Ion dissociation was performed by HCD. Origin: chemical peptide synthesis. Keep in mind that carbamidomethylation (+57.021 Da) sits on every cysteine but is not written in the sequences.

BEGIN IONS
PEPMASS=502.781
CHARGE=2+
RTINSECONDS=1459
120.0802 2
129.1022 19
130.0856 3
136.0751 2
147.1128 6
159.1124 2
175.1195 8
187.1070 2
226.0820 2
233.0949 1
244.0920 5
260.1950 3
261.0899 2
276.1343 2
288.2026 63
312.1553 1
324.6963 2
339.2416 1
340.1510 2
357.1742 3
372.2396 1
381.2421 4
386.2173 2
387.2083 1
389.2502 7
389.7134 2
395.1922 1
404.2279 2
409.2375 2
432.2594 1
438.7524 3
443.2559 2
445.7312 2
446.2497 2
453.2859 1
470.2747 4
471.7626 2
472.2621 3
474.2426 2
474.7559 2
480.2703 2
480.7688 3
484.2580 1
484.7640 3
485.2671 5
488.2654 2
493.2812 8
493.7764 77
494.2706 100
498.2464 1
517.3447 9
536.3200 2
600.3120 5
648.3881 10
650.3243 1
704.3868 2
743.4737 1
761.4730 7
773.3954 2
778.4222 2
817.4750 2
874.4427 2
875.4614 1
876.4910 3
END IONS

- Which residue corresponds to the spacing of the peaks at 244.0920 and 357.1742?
  A residue mass of 113.0841, that of leucine or isoleucine (L/I), matches the observed gap of 113.0822.

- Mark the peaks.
    494.2706 prec-NH3++
  493.7764 prec-H2O++
  288.2026 y2
  648.3881 y5
  517.3447 y4
  175.1195 y1
  389.2502 y3
  761.4730 y6
  244.0920 b2
  381.2421 y6++
  438.7524 y7++
  357.1742 b3
  876.4910 y7
  324.6963 y5++
  340.1510 b3-NH3
  226.0820 b2-H2O
  372.2396 y6-H2O++
  743.4737 y6-H2O

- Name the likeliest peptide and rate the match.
  1. QDIMKTIR | 0.99